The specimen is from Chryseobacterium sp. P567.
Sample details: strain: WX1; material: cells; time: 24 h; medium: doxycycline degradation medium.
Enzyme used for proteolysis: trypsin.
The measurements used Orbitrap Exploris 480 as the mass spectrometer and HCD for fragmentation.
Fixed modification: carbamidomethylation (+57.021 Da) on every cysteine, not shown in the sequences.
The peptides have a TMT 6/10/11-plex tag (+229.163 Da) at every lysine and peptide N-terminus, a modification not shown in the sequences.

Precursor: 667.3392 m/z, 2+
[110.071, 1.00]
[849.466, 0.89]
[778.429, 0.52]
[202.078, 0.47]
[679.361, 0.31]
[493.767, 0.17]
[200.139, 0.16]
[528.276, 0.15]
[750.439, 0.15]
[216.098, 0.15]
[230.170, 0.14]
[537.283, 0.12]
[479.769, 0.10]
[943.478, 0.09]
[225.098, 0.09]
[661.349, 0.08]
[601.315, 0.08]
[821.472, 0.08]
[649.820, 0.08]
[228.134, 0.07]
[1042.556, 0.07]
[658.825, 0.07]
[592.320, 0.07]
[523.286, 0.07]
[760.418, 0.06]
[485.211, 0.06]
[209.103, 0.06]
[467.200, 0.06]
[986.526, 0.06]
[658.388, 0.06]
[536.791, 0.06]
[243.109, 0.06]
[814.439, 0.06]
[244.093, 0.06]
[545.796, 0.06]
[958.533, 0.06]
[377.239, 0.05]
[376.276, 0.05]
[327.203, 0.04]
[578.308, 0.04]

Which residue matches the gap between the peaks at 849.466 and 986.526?
The residue mass of histidine (H) is 137.059, which matches the gap of 137.060.

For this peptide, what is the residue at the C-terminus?
Asparagine, N.

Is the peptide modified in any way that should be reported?
None to report.

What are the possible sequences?
FGGTSVAHSQN - confident

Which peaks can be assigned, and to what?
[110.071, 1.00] [immonium H]
[849.466, 0.89] [b7]
[778.429, 0.52] [b6]
[202.078, 0.47] [unassigned]
[679.361, 0.31] [b5]
[493.767, 0.17] [b8(2+)]
[200.139, 0.16] [unassigned]
[528.276, 0.15] [b9-H2O(2+)]
[750.439, 0.15] [a6]
[216.098, 0.15] [int SQ]
[230.170, 0.14] [cleaved tag]
[537.283, 0.12] [b9(2+)]
[479.769, 0.10] [unassigned]
[943.478, 0.09] [unassigned]
[225.098, 0.09] [int HS]
[661.349, 0.08] [b5-H2O]
[601.315, 0.08] [b10(2+)]
[821.472, 0.08] [a7]
[649.820, 0.08] [unassigned]
[228.134, 0.07] [unassigned]
[1042.556, 0.07] [unassigned]
[658.825, 0.07] [parent-NH3(2+)]
[592.320, 0.07] [unassigned]
[523.286, 0.07] [unassigned]
[760.418, 0.06] [b6-H2O]
[485.211, 0.06] [y4]
[209.103, 0.06] [int AH]
[467.200, 0.06] [y4-H2O]
[986.526, 0.06] [b8]
[658.388, 0.06] [unassigned]
[536.791, 0.06] [unassigned]
[243.109, 0.06] [y2-H2O]
[814.439, 0.06] [unassigned]
[244.093, 0.06] [y2-NH3]
[545.796, 0.06] [unassigned]
[958.533, 0.06] [a8]
[377.239, 0.05] [b1]
[376.276, 0.05] [unassigned]
[327.203, 0.04] [unassigned]
[578.308, 0.04] [unassigned]

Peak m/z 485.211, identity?
The peak at m/z 485.211 comes from y4, that is, the last 4 residues (HSQN), charge 1+.

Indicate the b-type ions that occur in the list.
b1, b5, b6, b7, b8, b9 and b10.

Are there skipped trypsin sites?
No site was missed.

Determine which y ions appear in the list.
y4.